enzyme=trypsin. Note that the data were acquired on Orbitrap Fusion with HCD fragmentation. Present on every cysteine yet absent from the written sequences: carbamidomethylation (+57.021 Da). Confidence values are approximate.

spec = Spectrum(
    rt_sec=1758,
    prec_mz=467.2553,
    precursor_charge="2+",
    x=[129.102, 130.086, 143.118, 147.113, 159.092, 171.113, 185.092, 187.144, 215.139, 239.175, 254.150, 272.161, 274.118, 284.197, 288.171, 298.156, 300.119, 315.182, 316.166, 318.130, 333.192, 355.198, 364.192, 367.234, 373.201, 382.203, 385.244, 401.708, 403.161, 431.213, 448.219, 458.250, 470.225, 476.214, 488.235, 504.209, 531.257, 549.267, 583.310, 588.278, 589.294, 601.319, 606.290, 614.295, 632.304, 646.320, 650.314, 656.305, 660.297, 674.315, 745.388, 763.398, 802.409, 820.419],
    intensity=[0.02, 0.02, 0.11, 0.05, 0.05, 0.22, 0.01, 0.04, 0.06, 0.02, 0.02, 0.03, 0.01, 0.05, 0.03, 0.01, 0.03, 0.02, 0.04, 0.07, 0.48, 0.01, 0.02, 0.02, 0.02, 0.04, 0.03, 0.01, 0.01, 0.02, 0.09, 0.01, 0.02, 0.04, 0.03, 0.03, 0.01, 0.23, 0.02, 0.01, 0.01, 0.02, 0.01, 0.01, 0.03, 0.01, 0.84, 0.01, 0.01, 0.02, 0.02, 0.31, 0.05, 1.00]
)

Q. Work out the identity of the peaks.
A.
147.113,y1 +K
333.192,y2 +W
448.219,y3 +D
549.267,y4 +T
650.314,y5 +T
763.398,y6 +I
382.203,y6^2
820.419,y7 +G
171.113,b2 +LG
284.197,b3 +I
385.244,b4 +T
601.319,b6 +TD
129.102,y1-18
130.086,y1-17
315.182,y2-18
316.166,y2-17
531.257,y4-18
632.304,y5-18
745.388,y6-18
373.201,y6-18^2
802.409,y7-18
401.708,y7-18^2
367.234,b4-18
583.310,b6-18
143.118,a2
458.250,parent-18^2
187.144,int IT-28
215.139,int IT
254.150,int GIT-18
272.161,int GIT
300.119,int TTD-18
318.130,int TTD
403.161,int TDW
431.213,int ITTD
504.209,int TTDW
159.092,immonium W

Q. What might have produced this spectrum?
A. LGITTDWK
Certainty: 0.99

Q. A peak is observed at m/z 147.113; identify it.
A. For m/z 147.113, the assignment is y1: the last residue (K), charge 1+.

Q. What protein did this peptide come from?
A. Small ribosomal subunit protein uS3 (rpsC, A0A0D8FWT4), residues 12 to 19.